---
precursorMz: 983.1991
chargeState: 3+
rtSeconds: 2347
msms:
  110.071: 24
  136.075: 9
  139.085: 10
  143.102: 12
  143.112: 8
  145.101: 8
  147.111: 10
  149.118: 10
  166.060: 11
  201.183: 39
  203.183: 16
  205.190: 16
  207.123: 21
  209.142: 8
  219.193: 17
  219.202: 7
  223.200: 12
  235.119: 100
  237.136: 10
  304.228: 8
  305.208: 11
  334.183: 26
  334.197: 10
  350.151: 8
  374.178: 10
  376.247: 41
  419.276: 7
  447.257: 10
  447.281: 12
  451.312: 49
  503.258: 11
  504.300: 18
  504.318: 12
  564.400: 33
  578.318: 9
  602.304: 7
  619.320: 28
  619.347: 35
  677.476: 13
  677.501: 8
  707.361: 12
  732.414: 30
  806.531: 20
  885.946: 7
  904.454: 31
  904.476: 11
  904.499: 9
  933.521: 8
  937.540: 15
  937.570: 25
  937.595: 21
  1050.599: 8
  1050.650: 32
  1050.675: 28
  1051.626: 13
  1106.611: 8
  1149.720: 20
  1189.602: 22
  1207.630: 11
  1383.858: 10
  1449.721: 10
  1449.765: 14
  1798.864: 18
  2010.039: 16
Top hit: [iTRAQ8plex]-AQDLGDTTTLEDPHVIMEILK[iTRAQ8plex], probability 99%
PTMs: an iTRAQ 8-plex tag on the N-terminus and an iTRAQ 8-plex tag on K21
Chemical formula: C115[13C]14H215N31[15N]2O42S
Theoretical neutral mass: 2946.5833 Da
Intensity explained: 39%
Bonds covered: 15 of 20
Order not shown by the fragments: G5-D6, L10-E11, P13-H14
Assignments: immonium H 110.071; b(1)+ 376.247; y(1)+ 451.312; b(2)+ 504.300; y(2)+ 564.400; b(3)-NH3+ 602.304; b(3)+ 619.347; y(3)+ 677.476; b(4)+ 732.414; y(4)+ 806.531; b(6)+ 904.476; y(5)+ 937.570; y(6)+ 1050.650; y(7)+ 1149.720; b(9)-H2O+ 1189.602; b(9)+ 1207.630; y(9)+ 1383.858; b(11)+ 1449.721; b(14)+ 1798.864

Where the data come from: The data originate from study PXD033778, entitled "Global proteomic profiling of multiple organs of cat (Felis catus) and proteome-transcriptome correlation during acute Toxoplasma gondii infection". The biological material was derived from Felis catus. Sample conditions: time: 7 days post-infection. Proteins were cut into peptides with trypsin. Instrument for these spectra: TripleTOF 5600.